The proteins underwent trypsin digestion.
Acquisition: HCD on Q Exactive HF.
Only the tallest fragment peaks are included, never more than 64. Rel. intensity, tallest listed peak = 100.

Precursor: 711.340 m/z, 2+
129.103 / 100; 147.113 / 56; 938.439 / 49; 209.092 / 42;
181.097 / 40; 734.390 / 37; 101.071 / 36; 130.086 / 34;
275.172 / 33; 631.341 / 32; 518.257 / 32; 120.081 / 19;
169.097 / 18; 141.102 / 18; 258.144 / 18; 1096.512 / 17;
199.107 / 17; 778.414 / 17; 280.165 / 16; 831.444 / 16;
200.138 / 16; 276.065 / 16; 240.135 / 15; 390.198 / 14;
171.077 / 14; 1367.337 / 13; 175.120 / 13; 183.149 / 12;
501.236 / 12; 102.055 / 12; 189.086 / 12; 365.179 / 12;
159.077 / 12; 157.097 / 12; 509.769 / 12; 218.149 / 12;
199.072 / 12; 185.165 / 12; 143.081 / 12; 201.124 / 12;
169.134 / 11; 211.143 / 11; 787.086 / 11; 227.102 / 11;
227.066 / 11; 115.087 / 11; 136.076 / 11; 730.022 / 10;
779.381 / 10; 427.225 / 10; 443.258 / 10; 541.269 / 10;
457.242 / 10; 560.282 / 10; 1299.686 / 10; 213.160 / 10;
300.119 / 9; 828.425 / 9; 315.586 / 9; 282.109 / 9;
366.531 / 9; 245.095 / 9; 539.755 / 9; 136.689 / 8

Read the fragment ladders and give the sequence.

The neutral mass of the precursor (m/z 711.340, 2+) is 1420.665 Da.

Reading from the C-terminal end, the y series starts at water plus a proton (19.018):
y1 147.113: +128.095 = K
y2 218.149: +71.036 = A
y3 275.172: +57.023 = G
y4 390.198: +115.026 = D
y5 518.257: +128.059 = Q
y6 631.341: +113.084 = L/I
y7 778.414: +147.073 = F
y8 938.439: +160.025 = C(+57.02)
y10 1096.512: +158.073 = a gap that fits A + S, or G + T (order open)
Intact peptide (MH+) less the final y ion: 325.16 = an unassigned stretch

That gives [gap 325.16][gap 158.073]C[Carbamidomethyl]FLQDGAK; these steps do not settle the rest. Any L could be I.

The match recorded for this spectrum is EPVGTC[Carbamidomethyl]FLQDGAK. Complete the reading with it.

EPV accounts for the 325.16 gap (calc. 325.164).
GT accounts for the 158.073 gap (calc. 158.069).
Its calculated mass is 1420.666 Da, and the precursor gives 1420.665.

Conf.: 0.99
Peaks accounted for: {"imm. Q": 101.071, "a1": 102.055, "imm. F": 120.081, "y1-H2O": 129.103, "y1-NH3": 130.086, "y1": 147.113, "VG internal": 157.097, "GT internal": 159.077, "a2": 199.107, "y2-H2O": 200.138, "y2-NH3": 201.124, "b2-H2O": 209.092, "y2": 218.149, "b2": 227.102, "y3-NH3": 258.144, "y3": 275.172, "b4-H2O": 365.179, "y4": 390.198, "y5-NH3": 501.236, "y5": 518.257, "y10-H2O++": 539.755, "y6": 631.341, "y7": 778.414, "y8": 938.439, "y10": 1096.512}